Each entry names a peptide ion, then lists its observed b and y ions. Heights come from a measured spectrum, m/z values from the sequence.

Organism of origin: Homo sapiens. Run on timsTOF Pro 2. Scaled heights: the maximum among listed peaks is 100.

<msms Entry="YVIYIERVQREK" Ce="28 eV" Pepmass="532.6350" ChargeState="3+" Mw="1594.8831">
<mz>263.139 376.223 408.246 432.257 472.767 529.309 539.286 560.315 610.841 652.370 659.383 667.383 716.917 815.485 1220.675</mz>
<intensity>5 1 3 2 2 7 1 3 43 1 6 100 8 1 1</intensity>
<ann>"b2" "b3" "y6²⁺" "y3" "y7²⁺" "y8²⁺" "b4" "y4" "y9²⁺" "b5" "y5" "y10²⁺" "y11²⁺" "y6" "y9"</ann>
</msms>

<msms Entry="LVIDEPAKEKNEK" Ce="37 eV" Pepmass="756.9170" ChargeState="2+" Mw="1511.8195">
<mz>326.244 390.198 518.293 570.313 647.336 846.468 943.521 1072.563 1187.590 1237.679</mz>
<intensity>90 62 82 67 100 90 81 50 92 26</intensity>
<ann>"b3" "y3" "y4" "b5" "y5" "y7" "y8" "y9" "y10" "b11"</ann>
</msms>

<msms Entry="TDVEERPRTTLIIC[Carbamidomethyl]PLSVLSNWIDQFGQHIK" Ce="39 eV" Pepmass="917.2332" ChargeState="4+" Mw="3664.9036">
<mz>397.256 429.235 445.193 542.773 582.336 636.330 693.352 706.381 729.404 762.923 793.410 842.944 972.490 991.522 991.528 1071.544 1085.574 1198.136 1241.170 1291.176 1291.694 1472.728</mz>
<intensity>85 85 94 80 31 84 90 78 91 83 82 68 48 22 84 100 60 92 49 59 72 40</intensity>
<ann>"y3" "y7²⁺" "b4" "b9²⁺" "y5" "y10²⁺" "y11²⁺" "b12²⁺" "y6" "b13²⁺" "y13²⁺" "y14²⁺" "y8" "b17²⁺" "y17²⁺" "y18²⁺" "y9" "b21²⁺" "y21²⁺" "b22²⁺" "y22²⁺" "y12"</ann>
</msms>

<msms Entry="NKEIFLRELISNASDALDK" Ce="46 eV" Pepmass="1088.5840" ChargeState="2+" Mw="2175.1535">
<mz>375.224 446.261 648.320 1030.568 1143.652 1256.736</mz>
<intensity>87 100 98 85 51 39</intensity>
<ann>"y3" "y4" "y6" "b8" "b9" "b10"</ann>
</msms>

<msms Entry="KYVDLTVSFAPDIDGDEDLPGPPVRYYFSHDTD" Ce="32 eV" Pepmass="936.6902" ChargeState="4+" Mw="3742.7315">
<mz>292.166 453.750 506.261 527.284 562.803 611.329 619.345 668.843 720.393 725.385 782.898 811.409 819.461 825.881 868.923 882.423 906.493 933.444 990.957 1004.458 1047.405 1047.499 1053.562 1061.971 1090.482 1124.599 1147.995 1262.051 1302.575 1310.577 1336.678 1346.096 1463.146</mz>
<intensity>48 90 65 34 100 81 50 63 45 65 59 67 53 64 75 50 64 82 17 39 33 72 42 48 76 82 37 55 31 43 30 65 76</intensity>
<ann>"b2" "b8²⁺" "b4" "b9²⁺" "b10²⁺" "b11²⁺" "b5" "b12²⁺" "b6" "b13²⁺" "b14²⁺" "b15²⁺" "b7" "y14²⁺" "b16²⁺" "y15²⁺" "b8" "b17²⁺" "b18²⁺" "y17²⁺" "y8" "b19²⁺" "b9" "y18²⁺" "y19²⁺" "b10" "y20²⁺" "y22²⁺" "y10" "y23²⁺" "b12" "y24²⁺" "y26²⁺"</ann>
</msms>